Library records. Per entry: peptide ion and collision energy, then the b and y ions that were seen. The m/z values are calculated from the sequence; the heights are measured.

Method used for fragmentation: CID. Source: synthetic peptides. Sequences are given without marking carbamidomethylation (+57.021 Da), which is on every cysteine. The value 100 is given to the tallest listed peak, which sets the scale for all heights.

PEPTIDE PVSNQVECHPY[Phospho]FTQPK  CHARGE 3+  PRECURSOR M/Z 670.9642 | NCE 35
197.128 1 b2
244.166 3 y2
284.160 1 b3
480.715 19 y7++
526.262 5 b5
549.244 3 y8++
620.340 7 y5
625.330 3 b6
629.260 5 y9++
693.781 1 y10++
743.315 10 y11++
754.373 2 b7
769.810 1 b12++
807.345 1 y12++
820.334 1 b13++
863.370 1 y6
864.366 9 y13++
884.363 5 b14++
907.882 100 y14++
914.404 1 b8
957.416 11 y15++
960.423 10 y7
1051.463 4 b9

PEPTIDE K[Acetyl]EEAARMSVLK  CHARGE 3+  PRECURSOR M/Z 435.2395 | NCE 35
147.113 10 y1
260.197 4 y2
300.155 14 b2
359.265 2 y3
364.190 5 b6++
367.223 2 y6++
402.742 6 y7++
429.198 14 b3
429.711 1 b7++
438.260 2 y8++
446.297 3 y4
473.227 14 b8++
500.235 3 b4
502.781 100 y9++
522.761 11 b9++
567.303 79 y10++
571.272 1 b5
577.338 3 y5
579.303 6 b10++
727.373 3 b6
858.414 5 b7
945.446 3 b8
1044.514 9 b9

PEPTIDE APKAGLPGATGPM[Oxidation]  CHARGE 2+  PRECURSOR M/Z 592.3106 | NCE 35
263.106 14 y2
297.192 3 b3
320.127 11 y3
368.229 3 b4
421.175 11 y4
425.251 3 b5
492.212 2 y5
508.266 2 y11++
538.335 97 b6
549.234 3 y6
556.792 9 y12++
635.388 4 b7
646.286 100 y7
692.409 3 b8
759.371 4 y8
763.446 18 b9
816.392 3 y9
864.494 18 b10
887.429 7 y10
921.515 15 b11
1015.524 2 y11
1018.568 2 b12